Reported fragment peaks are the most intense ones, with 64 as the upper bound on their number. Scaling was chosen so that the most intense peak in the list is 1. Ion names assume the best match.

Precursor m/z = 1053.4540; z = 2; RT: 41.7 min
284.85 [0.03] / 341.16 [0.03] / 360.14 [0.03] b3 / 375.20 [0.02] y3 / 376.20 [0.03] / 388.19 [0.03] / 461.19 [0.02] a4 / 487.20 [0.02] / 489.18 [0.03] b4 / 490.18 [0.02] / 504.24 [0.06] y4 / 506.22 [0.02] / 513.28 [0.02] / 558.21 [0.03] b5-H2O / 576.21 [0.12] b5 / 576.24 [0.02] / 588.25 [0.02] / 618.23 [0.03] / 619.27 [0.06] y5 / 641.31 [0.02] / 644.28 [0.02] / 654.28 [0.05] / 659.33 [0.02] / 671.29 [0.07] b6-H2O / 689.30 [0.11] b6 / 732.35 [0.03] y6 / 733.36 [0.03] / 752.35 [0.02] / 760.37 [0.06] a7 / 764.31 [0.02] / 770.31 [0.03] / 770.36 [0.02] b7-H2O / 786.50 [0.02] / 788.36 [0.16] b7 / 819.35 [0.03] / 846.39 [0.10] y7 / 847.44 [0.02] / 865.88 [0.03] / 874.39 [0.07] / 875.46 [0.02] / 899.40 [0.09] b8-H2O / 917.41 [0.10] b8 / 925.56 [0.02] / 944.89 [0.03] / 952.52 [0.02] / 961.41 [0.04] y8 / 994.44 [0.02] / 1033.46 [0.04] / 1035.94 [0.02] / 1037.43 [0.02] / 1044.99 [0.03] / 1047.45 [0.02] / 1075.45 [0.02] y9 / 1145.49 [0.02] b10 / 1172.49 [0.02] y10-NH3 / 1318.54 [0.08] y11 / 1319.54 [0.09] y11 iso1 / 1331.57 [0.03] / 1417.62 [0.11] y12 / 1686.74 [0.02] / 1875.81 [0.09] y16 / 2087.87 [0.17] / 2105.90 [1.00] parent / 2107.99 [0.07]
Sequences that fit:
* TEEESLVENNDNIDEEAR	99%
Mods: none | Formula: C83H132N24O40 | Explained intensity: 69% | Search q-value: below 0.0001 | Protein: Nuclear autoantigenic sperm protein (NASP, Q2T9P4) | Residues: 124-141 | Observed mass: 2104.893 Da

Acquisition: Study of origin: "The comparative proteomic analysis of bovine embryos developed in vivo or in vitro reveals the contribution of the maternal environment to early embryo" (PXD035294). Biological source: Bos taurus. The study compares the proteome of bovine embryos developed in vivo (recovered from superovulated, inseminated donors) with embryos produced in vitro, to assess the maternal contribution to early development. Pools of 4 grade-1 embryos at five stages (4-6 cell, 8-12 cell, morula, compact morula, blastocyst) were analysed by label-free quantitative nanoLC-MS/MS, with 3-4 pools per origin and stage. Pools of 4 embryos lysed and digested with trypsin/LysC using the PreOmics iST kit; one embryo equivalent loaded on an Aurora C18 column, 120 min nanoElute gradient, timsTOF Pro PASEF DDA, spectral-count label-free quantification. Experimental condition: material: pool of 4 embryos; time: 8-12 cell stage. Digest: trypsin. Data were collected on timsTOF.